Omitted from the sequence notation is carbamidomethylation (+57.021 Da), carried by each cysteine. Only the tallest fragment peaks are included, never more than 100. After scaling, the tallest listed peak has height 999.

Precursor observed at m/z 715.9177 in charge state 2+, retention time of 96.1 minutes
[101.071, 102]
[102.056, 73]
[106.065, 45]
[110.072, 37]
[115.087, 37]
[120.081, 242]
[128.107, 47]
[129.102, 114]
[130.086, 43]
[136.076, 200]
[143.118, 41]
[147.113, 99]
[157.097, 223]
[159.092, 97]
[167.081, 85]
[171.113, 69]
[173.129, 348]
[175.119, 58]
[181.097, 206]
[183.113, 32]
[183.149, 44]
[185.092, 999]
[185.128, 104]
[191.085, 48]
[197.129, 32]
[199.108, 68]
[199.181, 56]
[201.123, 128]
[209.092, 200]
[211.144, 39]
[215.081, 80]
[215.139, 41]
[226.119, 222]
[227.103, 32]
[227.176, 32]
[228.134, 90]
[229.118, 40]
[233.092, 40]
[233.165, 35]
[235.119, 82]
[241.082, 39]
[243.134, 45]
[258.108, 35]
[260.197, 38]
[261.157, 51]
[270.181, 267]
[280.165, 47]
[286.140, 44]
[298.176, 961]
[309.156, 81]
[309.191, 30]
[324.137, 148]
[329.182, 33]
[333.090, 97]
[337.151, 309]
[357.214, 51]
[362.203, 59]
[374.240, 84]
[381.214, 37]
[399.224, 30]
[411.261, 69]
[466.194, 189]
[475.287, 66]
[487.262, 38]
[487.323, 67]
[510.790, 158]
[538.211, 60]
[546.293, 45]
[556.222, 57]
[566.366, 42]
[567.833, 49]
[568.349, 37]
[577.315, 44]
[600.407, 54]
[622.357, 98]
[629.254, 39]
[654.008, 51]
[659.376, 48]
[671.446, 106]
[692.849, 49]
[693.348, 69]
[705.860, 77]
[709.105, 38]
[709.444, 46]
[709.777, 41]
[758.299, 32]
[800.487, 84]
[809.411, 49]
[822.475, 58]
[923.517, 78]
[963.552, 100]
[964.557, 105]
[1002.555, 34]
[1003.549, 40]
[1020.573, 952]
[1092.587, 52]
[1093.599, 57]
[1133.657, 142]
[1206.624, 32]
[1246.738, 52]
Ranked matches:
1. (ac)-AAILPTSIFLTNK (prob. 99%)
Calculated mass: 1429.8181 Da; Share of listed intensity explained: 60%; Bond coverage: 10 of 12; Source protein: Protein arginine N-methyltransferase 5 (PRMT5, O14744); Protein positions: 228-240; Measured neutral mass: 1429.821 Da
Interpreted peaks:
120.081	imm(F)
129.102	y1-H2O
130.086	y1-NH3
147.113	y1
157.097	a2
167.081	b2-H2O
171.113	internal PT-CO
173.129	internal SI-CO
181.097	internal PT-H2O
183.113	internal SI-H2O
183.149	internal LP-CO
185.092	b2
185.128	internal AI
197.129	internal LT-H2O
199.108	internal PT
199.181	internal IL-CO
201.123	internal SI
211.144	internal LP
215.139	internal LT
227.176	internal IL
261.157	y2
270.181	a3
280.165	b3-H2O
286.140	internal PTS
298.176	b3
329.182	internal LTN
362.203	y3
399.224	internal LPTS
411.261	b4
475.287	y4
510.790	y9^2
546.293	internal PTSIF
622.357	y5
659.376	internal PTSIFL
822.475	y7
923.517	y8
1002.555	y9-H2O
1003.549	y9-NH3
1020.573	y9
1133.657	y10
1246.738	y11

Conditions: Sample source (organism): Homo sapiens. Sample conditions: strain: A549; material: cells; treatment: TNF-alpha; extract: FLAG-TNF receptor complex pull-down, in-gel digestion; method: SILAC labelling; fraction: 5. The enzyme used for digestion was trypsin. The technique used to fragment the peptides was HCD.